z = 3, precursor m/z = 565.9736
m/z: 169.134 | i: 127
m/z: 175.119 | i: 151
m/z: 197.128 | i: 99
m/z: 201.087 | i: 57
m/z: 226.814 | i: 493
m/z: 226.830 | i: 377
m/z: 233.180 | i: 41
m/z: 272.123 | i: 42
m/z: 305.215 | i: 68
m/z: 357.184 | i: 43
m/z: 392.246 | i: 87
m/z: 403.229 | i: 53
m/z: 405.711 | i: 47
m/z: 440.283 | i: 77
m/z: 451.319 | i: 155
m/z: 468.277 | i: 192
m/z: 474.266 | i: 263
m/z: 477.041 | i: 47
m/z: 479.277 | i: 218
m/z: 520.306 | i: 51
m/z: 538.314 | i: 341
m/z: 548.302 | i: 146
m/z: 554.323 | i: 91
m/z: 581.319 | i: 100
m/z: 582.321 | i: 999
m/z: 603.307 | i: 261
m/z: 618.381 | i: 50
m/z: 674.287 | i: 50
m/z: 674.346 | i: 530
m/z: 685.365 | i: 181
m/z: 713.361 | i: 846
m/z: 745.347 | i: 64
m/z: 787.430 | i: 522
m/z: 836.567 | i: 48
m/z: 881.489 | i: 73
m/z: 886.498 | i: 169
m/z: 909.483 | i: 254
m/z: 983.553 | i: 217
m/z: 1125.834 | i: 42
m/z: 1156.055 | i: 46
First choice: (tmtpro)-YNMPVIAEAVER
Est. probability: 99%
Could also be: none
Modifications: a TMTpro tag on the N-terminus | Formula: C69[13C]7H123N17[15N]2O22S | Monoisotopic mass: 1694.8986 Da | Matched intensity: 68% | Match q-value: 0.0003 | Neutral mass: 1694.899 Da
Fragment assignments:
175.119,y1
403.229,y3
474.266,y4
603.307,y5
674.346,y6
787.430,y7
886.498,y8
983.553,y9
468.277,b1
582.321,b2
713.361,b3
909.483,b5
440.283,a1
554.323,a2
685.365,a3
881.489,a5
169.134,PV-CO internal
197.128,PV internal
201.087,AE internal
272.123,AEA internal
305.215,cleaved tag

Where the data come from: Digestion protease: trypsin. Acquisition was done on Orbitrap Fusion Lumos.